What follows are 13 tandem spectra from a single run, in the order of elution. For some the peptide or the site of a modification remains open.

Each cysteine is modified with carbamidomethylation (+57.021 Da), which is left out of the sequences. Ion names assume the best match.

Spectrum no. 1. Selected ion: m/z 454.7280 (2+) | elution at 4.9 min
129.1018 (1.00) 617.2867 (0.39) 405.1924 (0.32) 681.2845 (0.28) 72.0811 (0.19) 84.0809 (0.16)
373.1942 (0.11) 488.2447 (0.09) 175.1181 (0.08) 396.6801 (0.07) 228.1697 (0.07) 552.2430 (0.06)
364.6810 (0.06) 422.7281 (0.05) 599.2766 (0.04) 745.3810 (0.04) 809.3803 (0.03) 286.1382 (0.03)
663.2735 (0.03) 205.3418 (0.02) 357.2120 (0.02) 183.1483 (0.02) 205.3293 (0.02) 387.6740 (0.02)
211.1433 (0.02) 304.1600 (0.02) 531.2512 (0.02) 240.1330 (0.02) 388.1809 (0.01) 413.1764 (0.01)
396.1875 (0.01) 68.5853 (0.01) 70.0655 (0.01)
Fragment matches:
175.1181,y1
304.1600,y2
552.2430,y4
681.2845,y5
809.3803,y6
405.1924,y6++
228.1697,b2
357.2120,b3
388.1809,y3-NH3
488.2447,y4-CH4SO
617.2867,y5-CH4SO
663.2735,y5-H2O
745.3810,y6-CH4SO
373.1942,y6-CH4SO++
396.1875,y6-H2O++
396.6801,y6-NH3++
211.1433,b2-NH3
422.7281,p-CH4SO++
72.0811,V immonium
84.0809,K-NH3 immonium
Candidates:
1) VKEM[Oxidation]TER (prob. 98%)
Precursor error: -2.1 ppm
Share of listed intensity explained: 61%
Cleavages seen: 5 of 6

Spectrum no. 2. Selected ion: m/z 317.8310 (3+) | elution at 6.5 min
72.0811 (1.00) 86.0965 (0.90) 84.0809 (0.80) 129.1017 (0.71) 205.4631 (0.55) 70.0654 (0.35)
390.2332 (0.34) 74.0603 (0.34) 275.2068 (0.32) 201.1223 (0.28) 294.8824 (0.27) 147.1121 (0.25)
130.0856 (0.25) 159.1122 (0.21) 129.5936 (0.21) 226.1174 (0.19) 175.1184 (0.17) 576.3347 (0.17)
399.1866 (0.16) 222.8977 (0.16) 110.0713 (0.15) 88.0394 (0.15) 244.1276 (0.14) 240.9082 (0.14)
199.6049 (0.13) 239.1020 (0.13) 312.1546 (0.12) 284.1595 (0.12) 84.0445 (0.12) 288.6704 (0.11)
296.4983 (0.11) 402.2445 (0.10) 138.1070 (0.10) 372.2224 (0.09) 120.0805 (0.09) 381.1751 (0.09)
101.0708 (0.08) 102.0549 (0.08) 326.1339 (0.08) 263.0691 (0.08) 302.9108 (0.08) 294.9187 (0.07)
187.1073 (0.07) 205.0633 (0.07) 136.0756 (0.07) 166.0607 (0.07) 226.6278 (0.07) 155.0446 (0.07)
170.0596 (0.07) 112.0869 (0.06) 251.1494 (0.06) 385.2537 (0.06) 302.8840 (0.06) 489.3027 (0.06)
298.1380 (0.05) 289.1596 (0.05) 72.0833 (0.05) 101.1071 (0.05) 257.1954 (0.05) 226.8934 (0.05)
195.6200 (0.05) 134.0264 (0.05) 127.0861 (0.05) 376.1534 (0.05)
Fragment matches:
147.1121,y1
74.0603,y1++
275.2068,y2
138.1070,y2++
390.2332,y3
195.6200,y3++
489.3027,y4
576.3347,y5
288.6704,y5++
263.0691,b2
376.1534,b3
129.1017,y1-H2O
130.0856,y1-NH3
257.1954,y2-H2O
129.5936,y2-NH3++
372.2224,y3-H2O
187.1073,y3-NH3++
399.1866,b4-CH4SO
296.4983,p-CH4SO+++
312.1546,p-NH3+++
72.0811,V immonium
84.0809,K-NH3 immonium
86.0965,L/I immonium
88.0394,D immonium
101.1071,K immonium
Candidates:
1) M[Oxidation]DLSVDKK (prob. 99%)
Precursor error: -3.3 ppm
Share of listed intensity explained: 58%
Cleavages seen: 6 of 7
Taxon: Mus musculus

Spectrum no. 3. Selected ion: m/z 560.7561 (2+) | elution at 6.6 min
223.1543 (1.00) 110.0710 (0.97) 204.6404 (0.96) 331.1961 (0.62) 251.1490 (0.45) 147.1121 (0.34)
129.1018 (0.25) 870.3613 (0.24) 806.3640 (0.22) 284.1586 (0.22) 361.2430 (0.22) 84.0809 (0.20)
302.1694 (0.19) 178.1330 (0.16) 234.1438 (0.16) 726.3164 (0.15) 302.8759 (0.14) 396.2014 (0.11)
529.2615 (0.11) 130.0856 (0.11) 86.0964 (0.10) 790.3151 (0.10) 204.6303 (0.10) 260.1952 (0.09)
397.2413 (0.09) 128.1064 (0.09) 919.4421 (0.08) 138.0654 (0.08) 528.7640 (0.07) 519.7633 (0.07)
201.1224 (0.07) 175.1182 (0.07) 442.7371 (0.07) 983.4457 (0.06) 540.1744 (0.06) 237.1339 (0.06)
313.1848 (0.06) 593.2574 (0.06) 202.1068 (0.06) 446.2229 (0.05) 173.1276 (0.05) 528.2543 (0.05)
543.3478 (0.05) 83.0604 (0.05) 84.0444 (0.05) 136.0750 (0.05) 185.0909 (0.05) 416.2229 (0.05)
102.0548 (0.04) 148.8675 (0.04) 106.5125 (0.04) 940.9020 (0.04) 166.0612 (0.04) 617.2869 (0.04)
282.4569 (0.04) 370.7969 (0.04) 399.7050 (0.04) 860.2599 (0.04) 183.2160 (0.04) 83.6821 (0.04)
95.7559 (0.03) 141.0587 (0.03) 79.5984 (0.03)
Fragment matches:
147.1121,y1
234.1438,y2
331.1961,y3
446.2229,y4
593.2574,y5
870.3613,y7
983.4457,y8
251.1490,b2
528.2543,b4
790.3151,b6
129.1018,y1-H2O
130.0856,y1-NH3
313.1848,y3-H2O
529.2615,y5-CH4SO
806.3640,y7-CH4SO
919.4421,y8-CH4SO
396.2014,b3-H2O
726.3164,b6-CH4SO
223.1543,a2
185.0909,internal-PS
540.1744,internal-YNM[Oxidation]D
84.0809,K-NH3 immonium
86.0964,L/I immonium
110.0710,H immonium
136.0750,Y immonium
Candidates:
1) HIYNM[Oxidation]DPSK (prob. 99%)
Precursor error: -3.8 ppm
Share of listed intensity explained: 61%
Cleavages seen: 7 of 8
Taxon: Mus musculus

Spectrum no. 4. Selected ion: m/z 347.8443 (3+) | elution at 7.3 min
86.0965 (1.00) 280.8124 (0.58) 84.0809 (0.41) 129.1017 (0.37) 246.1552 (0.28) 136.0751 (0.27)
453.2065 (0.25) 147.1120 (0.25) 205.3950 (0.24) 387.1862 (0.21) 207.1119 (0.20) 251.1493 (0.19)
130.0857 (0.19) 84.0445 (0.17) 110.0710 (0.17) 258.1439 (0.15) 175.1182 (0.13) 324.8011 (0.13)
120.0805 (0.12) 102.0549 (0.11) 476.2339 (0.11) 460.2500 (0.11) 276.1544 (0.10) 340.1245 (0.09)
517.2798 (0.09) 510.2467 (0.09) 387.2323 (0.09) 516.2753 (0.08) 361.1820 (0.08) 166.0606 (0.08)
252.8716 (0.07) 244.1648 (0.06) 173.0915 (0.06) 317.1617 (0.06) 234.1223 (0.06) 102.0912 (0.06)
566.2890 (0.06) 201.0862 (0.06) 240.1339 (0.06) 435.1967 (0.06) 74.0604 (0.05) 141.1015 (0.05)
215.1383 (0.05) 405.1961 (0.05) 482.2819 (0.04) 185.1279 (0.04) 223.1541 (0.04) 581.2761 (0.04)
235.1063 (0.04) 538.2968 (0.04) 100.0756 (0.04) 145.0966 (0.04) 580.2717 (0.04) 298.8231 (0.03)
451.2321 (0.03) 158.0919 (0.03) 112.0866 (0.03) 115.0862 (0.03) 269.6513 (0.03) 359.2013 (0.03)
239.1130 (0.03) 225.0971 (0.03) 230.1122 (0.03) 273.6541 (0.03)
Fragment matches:
147.1120,y1
74.0604,y1++
276.1544,y2
405.1961,y3
476.2339,y4
251.1493,b2
453.2065,b4
566.2890,b5
129.1017,y1-H2O
130.0857,y1-NH3
258.1439,y2-H2O
387.1862,y3-H2O
435.1967,b4-H2O
223.1541,a2
538.2968,a5
340.1245,internal-HSD
84.0445,E-H2O immonium
84.0809,K-NH3 immonium
86.0965,L/I immonium
102.0549,E immonium
110.0710,H immonium
Candidates:
1) IHSDLAEEK (prob. 99%)
Precursor error: -2.7 ppm
Share of listed intensity explained: 52%
Cleavages seen: 6 of 8
Taxon: Mus musculus

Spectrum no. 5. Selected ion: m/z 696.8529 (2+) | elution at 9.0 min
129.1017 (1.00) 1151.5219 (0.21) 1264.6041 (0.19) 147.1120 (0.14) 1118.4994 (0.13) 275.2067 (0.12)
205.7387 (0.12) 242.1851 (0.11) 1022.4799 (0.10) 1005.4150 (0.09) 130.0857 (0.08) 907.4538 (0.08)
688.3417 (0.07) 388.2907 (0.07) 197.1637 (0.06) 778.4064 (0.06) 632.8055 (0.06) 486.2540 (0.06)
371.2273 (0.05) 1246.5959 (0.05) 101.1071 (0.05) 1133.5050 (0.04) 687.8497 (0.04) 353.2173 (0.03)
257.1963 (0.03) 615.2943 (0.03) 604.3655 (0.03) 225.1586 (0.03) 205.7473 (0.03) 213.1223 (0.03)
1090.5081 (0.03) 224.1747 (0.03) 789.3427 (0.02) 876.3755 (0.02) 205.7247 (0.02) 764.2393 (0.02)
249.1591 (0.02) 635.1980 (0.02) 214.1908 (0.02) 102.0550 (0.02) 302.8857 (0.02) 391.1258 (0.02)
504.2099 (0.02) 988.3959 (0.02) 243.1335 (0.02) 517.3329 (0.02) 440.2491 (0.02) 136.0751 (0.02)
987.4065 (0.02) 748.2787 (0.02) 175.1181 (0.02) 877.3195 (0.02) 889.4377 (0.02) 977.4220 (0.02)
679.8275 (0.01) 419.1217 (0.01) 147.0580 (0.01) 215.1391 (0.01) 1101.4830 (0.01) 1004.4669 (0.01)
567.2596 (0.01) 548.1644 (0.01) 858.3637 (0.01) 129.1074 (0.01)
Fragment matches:
147.1120,y1
275.2067,y2
388.2907,y3
517.3329,y4
778.4064,y6
907.4538,y7
1022.4799,y8
1151.5219,y9
1264.6041,y10
632.8055,y10++
242.1851,b2
371.2273,b3
486.2540,b4
615.2943,b5
876.3755,b7
1005.4150,b8
1118.4994,b9
1246.5959,b10
129.1017,y1-H2O
130.0857,y1-NH3
257.1963,y2-H2O
889.4377,y7-H2O
1004.4669,y8-H2O
1133.5050,y9-H2O
567.2596,y9-H2O++
224.1747,b2-H2O
225.1586,b2-NH3
353.2173,b3-H2O
858.3637,b7-H2O
987.4065,b8-H2O
988.3959,b8-NH3
101.1071,a1
214.1908,a2
977.4220,a8
1090.5081,a9
687.8497,p-H2O++
688.3417,p-NH3++
215.1391,internal-LE-CO
243.1335,internal-LE
391.1258,internal-ECT
504.2099,internal-CTEL
102.0550,E immonium
Candidates:
1) KLEDECTELKK (prob. 99%)
Precursor error: -3.9 ppm
Share of listed intensity explained: 85%
Cleavages seen: 9 of 10
Taxon: Mus musculus

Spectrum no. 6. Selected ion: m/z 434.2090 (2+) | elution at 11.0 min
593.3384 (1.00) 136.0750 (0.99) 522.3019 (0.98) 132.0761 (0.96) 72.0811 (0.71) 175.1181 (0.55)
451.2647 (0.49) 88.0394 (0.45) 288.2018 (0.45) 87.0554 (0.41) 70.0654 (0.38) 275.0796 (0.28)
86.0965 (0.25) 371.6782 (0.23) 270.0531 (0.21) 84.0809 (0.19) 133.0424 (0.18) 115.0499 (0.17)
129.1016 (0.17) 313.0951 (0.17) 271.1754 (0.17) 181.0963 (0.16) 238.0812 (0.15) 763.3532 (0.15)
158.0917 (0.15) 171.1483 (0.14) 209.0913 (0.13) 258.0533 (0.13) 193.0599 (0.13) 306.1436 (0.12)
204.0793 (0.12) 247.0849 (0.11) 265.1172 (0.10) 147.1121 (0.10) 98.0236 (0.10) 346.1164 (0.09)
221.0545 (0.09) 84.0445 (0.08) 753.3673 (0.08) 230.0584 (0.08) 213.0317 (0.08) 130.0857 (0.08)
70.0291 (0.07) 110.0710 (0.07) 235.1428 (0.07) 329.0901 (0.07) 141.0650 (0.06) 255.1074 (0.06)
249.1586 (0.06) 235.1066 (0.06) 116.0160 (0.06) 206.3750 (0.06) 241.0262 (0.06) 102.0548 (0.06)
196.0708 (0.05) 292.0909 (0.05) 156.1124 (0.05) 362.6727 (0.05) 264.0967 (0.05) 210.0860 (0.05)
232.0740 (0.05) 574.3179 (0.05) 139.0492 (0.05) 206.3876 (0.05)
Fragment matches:
175.1181,y1
288.2018,y2
451.2647,y3
522.3019,y4
593.3384,y5
753.3673,y6
275.0796,b2
346.1164,b3
158.0917,y1-NH3
271.1754,y2-NH3
258.0533,b2-NH3
329.0901,b3-NH3
87.0554,a1
247.0849,a2
204.0793,internal-CA-CO
232.0740,internal-CA
235.1066,internal-AY
306.1436,internal-AAY
86.0965,L/I immonium
133.0424,C(cam) immonium
136.0750,Y immonium
Candidates:
1) NCAAYLR (prob. 99%)
Precursor error: -3.9 ppm
Share of listed intensity explained: 52%
Cleavages seen: 6 of 6
Taxon: Mus musculus

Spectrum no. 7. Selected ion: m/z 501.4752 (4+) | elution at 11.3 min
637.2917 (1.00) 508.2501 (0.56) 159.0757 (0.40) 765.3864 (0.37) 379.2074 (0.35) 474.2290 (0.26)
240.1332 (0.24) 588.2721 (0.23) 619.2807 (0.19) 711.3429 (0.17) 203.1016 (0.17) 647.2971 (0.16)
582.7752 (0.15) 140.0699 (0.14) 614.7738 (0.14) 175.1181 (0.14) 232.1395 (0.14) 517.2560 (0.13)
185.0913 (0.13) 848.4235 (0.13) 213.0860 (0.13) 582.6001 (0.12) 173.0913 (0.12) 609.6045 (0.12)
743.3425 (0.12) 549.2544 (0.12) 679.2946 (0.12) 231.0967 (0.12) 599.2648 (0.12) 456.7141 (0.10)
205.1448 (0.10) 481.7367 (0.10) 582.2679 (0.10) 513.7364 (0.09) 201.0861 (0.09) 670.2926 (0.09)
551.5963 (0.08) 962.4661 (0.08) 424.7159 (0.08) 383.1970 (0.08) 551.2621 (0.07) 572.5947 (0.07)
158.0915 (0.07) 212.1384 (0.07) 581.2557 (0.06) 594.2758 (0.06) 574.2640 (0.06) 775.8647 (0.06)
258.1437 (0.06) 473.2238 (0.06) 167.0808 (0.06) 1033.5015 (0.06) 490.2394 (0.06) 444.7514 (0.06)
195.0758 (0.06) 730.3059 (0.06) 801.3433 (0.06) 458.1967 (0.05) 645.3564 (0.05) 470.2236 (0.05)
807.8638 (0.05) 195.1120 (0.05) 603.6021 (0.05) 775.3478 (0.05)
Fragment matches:
175.1181,y1
232.1395,y2
379.2074,y3
508.2501,y4
637.2917,y5
765.3864,y6
383.1970,y6++
456.7141,y7++
513.7364,y8++
549.2544,y9++
614.7738,y10++
679.2946,y11++
743.3425,y12++
807.8638,y13++
572.5947,y14+++
159.0757,b2
775.3478,b7
158.0915,y1-NH3
490.2394,y4-H2O
619.2807,y5-H2O
848.4235,y7-CH4SO
424.7159,y7-CH4SO++
962.4661,y8-CH4SO
481.7367,y8-CH4SO++
1033.5015,y9-CH4SO
517.2560,y9-CH4SO++
582.7752,y10-CH4SO++
647.2971,y11-CH4SO++
670.2926,y11-H2O++
711.3429,y12-CH4SO++
775.8647,y13-CH4SO++
173.0913,internal-AE-CO
201.0861,internal-AE
203.1016,internal-ET-CO
213.0860,internal-ET-H2O
231.0967,internal-ET
240.1332,internal-EK-H2O
258.1437,internal-EK
Candidates:
1) SAETEKEMANM[Oxidation]KEEFGR (prob. 99%)
Precursor error: -2.7 ppm
Share of listed intensity explained: 73%
Cleavages seen: 15 of 16
Taxon: Mus musculus

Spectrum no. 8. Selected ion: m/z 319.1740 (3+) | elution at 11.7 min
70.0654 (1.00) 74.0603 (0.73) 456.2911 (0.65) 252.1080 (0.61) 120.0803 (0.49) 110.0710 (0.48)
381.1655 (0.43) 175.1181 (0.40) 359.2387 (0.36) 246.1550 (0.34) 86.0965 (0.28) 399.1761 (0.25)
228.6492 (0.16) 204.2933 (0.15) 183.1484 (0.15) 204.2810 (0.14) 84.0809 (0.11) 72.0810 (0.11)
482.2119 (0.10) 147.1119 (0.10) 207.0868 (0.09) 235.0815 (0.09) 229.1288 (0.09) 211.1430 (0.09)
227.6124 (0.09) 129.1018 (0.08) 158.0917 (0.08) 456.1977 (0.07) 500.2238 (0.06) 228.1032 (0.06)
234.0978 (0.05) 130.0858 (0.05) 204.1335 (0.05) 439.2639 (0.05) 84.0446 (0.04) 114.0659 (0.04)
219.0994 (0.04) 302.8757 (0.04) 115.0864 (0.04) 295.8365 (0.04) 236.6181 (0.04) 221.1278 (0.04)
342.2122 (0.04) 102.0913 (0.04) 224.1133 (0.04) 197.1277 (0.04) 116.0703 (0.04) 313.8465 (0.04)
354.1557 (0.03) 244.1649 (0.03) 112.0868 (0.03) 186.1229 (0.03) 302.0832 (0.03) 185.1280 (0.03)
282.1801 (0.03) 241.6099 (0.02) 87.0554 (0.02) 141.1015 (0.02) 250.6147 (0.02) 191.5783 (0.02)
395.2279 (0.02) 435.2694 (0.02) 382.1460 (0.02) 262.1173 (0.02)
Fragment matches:
175.1181,y1
246.1550,y2
359.2387,y3
456.2911,y4
228.6492,y4++
252.1080,b2
399.1761,b3
500.2238,b4
250.6147,b4++
158.0917,y1-NH3
229.1288,y2-NH3
342.2122,y3-NH3
439.2639,y4-NH3
234.0978,b2-H2O
235.0815,b2-NH3
381.1655,b3-H2O
382.1460,b3-NH3
191.5783,b3-NH3++
482.2119,b4-H2O
241.6099,b4-H2O++
224.1133,a2
183.1484,internal-PL-CO
185.1280,internal-LA
211.1430,internal-PL
262.1173,internal-NF
282.1801,internal-PLA
70.0654,P immonium
74.0603,T immonium
86.0965,L/I immonium
87.0554,N immonium
110.0710,H immonium
112.0868,R-NH3 immonium
120.0803,F immonium
Candidates:
1) HNFTPLAR (prob. 99%)
Precursor error: -3.5 ppm
Share of listed intensity explained: 81%
Cleavages seen: 6 of 7
Taxon: Mus musculus

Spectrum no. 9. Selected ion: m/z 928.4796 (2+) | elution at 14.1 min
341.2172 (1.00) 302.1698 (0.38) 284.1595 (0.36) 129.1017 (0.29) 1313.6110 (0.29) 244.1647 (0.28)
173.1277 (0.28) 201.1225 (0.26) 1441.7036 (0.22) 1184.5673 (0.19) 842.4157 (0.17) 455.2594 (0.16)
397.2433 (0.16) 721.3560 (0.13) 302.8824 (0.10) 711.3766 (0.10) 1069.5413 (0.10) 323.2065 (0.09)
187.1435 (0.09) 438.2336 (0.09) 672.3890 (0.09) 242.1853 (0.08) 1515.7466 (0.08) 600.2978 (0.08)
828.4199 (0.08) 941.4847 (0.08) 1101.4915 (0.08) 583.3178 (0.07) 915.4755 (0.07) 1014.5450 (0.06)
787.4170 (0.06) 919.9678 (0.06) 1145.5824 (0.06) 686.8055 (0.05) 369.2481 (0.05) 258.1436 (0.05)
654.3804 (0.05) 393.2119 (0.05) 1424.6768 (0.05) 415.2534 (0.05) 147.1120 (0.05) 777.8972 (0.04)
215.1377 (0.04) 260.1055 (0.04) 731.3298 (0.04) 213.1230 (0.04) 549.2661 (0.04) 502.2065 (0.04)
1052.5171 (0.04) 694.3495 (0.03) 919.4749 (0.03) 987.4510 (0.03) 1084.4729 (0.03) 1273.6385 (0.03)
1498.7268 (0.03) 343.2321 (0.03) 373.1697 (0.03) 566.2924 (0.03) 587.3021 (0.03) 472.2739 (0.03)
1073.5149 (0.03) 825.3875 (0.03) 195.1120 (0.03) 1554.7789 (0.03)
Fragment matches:
147.1120,y1
244.1647,y2
341.2172,y3
455.2594,y4
583.3178,y5
711.3766,y6
842.4157,y7
941.4847,y8
1069.5413,y9
1184.5673,y10
1313.6110,y11
1441.7036,y12
721.3560,y12++
1554.7789,y13
777.8972,y13++
828.4199,y14++
201.1225,b2
302.1698,b3
415.2534,b4
672.3890,b6
787.4170,b7
915.4755,b8
1014.5450,b9
1145.5824,b10
1273.6385,b11
1515.7466,b13
129.1017,y1-H2O
323.2065,y3-H2O
438.2336,y4-NH3
566.2924,y5-NH3
694.3495,y6-NH3
825.3875,y7-NH3
1052.5171,y9-NH3
1424.6768,y12-NH3
284.1595,b3-H2O
397.2433,b4-H2O
654.3804,b6-H2O
1498.7268,b13-NH3
173.1277,a2
919.4749,p-H2O++
919.9678,p-NH3++
187.1435,internal-TI-CO
195.1120,internal-PP
215.1377,internal-TI
242.1853,internal-IK
258.1436,internal-KE
260.1055,internal-MQ
343.2321,internal-TIK
373.1697,internal-KED
472.2739,internal-TIKE
502.2065,internal-MQQN
Candidates:
1) TVTIKEDQVMQQNPPK (prob. 99%)
Precursor error: -3.4 ppm
Share of listed intensity explained: 91%
Cleavages seen: 14 of 15
Taxon: Mus musculus

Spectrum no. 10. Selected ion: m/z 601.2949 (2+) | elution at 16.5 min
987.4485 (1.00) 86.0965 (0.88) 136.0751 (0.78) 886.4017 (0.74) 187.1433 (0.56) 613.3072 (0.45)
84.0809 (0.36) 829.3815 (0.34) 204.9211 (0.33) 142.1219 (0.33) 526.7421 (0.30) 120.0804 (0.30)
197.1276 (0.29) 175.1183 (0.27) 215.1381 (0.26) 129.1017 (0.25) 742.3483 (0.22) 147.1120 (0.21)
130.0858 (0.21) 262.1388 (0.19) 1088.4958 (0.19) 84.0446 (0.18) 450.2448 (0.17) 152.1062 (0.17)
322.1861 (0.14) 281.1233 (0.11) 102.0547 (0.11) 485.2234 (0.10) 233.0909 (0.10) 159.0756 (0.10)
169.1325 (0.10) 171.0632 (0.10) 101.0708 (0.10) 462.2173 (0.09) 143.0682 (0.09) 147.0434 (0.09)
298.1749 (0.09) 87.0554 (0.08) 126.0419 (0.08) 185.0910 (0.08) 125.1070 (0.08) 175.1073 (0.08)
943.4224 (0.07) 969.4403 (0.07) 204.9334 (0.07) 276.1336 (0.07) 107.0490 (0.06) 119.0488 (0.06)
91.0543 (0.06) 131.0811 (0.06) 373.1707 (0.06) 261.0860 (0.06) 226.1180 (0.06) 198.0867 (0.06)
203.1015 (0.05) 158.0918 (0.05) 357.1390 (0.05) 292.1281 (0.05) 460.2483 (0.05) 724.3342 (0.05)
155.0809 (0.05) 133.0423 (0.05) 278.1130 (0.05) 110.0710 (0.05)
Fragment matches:
175.1183,y1
322.1861,y2
450.2448,y3
613.3072,y4
742.3483,y5
829.3815,y6
886.4017,y7
987.4485,y8
1088.4958,y9
215.1381,b2
158.0918,y1-NH3
724.3342,y5-H2O
969.4403,y8-H2O
485.2234,y8-H2O++
197.1276,b2-H2O
298.1749,b3-H2O
187.1433,a2
131.0811,internal-TG-CO
159.0756,internal-TG
175.1073,internal-TT-CO
185.0910,internal-TT-H2O
203.1015,internal-TT
276.1336,internal-QF
292.1281,internal-YQ
84.0446,E-H2O immonium
86.0965,L/I immonium
101.0708,Q immonium
102.0547,E immonium
120.0804,F immonium
136.0751,Y immonium
Candidates:
1) LTTGSEYQFR (prob. 99%)
Precursor error: -1.9 ppm
Share of listed intensity explained: 65%
Cleavages seen: 9 of 9
Taxon: Mus musculus

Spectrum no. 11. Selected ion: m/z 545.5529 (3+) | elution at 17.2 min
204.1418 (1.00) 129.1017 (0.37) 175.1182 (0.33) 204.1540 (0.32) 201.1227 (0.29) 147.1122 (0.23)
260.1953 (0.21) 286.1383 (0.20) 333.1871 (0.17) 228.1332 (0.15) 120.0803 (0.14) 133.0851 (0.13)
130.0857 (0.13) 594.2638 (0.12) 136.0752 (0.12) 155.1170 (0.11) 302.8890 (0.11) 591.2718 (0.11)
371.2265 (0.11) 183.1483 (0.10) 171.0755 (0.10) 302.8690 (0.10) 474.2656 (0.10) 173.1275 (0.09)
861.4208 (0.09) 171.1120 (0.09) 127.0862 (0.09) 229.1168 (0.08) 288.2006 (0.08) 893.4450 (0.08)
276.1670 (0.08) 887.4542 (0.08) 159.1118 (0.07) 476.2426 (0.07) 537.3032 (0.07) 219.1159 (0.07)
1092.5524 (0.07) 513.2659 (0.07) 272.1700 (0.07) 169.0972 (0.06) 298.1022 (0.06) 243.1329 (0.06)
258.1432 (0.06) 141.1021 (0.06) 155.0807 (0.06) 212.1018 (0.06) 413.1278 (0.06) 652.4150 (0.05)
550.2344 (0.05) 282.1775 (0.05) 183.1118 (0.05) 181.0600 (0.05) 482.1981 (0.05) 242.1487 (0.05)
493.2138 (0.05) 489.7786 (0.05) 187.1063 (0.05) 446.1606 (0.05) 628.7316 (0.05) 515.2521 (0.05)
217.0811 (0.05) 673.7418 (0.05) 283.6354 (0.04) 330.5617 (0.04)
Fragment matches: nothing assigned
Candidates: no peptide assigned

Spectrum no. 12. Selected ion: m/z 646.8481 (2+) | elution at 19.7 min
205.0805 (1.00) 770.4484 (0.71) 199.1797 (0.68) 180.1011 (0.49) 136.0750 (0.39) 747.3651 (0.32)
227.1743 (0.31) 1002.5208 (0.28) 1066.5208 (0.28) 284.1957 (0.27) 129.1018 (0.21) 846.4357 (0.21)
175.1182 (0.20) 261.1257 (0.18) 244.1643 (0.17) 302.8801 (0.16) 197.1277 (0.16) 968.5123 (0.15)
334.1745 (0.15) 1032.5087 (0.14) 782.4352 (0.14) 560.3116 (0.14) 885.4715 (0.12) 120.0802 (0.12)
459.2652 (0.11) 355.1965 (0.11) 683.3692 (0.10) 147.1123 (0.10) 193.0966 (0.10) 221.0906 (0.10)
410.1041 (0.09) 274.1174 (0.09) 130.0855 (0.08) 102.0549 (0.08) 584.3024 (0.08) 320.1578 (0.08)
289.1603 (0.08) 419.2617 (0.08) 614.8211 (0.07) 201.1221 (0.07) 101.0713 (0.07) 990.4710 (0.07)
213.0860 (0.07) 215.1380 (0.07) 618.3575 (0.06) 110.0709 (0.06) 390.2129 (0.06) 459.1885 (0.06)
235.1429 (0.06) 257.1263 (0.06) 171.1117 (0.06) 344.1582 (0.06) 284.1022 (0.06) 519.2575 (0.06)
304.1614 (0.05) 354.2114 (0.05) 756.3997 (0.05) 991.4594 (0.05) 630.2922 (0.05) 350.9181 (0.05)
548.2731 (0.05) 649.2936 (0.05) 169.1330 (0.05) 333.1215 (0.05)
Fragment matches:
147.1123,y1
244.1643,y2
519.2575,y4
747.3651,y6
846.4357,y7
1066.5208,y9
227.1743,b2
284.1957,b3
129.1018,y1-H2O
130.0855,y1-NH3
354.2114,y3-H2O
355.1965,y3-NH3
584.3024,y5-CH4SO
630.2922,y5-H2O
683.3692,y6-CH4SO
782.4352,y7-CH4SO
1002.5208,y9-CH4SO
1032.5087,b9-NH3
199.1797,a2
320.1578,internal-GYV
334.1745,internal-LGY
101.0713,Q immonium
102.0549,E immonium
136.0750,Y immonium
Candidates:
1) ILGYVVEM[Oxidation]QPK (prob. 99%)
Precursor error: -2.3 ppm
Share of listed intensity explained: 45%
Cleavages seen: 7 of 10
Taxon: Mus musculus

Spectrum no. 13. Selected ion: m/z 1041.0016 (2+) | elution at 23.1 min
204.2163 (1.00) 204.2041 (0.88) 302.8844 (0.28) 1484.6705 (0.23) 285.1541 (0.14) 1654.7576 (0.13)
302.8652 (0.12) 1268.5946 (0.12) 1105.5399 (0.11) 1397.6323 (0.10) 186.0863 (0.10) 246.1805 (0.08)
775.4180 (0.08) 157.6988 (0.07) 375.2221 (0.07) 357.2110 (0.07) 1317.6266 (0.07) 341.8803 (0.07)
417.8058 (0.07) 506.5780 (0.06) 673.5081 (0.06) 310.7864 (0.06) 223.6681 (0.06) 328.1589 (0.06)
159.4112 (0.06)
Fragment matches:
246.1805,y2
375.2221,y3
775.4180,y7
1105.5399,y10
1268.5946,y11
1397.6323,y12
1484.6705,y13
1654.7576,y15
285.1541,b3
357.2110,y3-H2O
Candidates:
1) AVNAAGLSEYSQDSEAIEVK (prob. 90%)
Precursor error: -3.6 ppm
Share of listed intensity explained: 28%
Cleavages seen: 9 of 19
Taxon: Mus musculus

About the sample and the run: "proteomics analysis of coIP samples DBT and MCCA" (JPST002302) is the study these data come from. The sample was obtained from Mus musculus. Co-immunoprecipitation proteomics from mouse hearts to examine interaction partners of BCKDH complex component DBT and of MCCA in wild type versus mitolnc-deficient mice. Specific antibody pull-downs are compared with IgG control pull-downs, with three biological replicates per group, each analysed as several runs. Sample details: genotype: wild type; treatment: anti-DBT antibody pull-down. Digested with trypsin. Instrument: Q Exactive (fragmentation by HCD).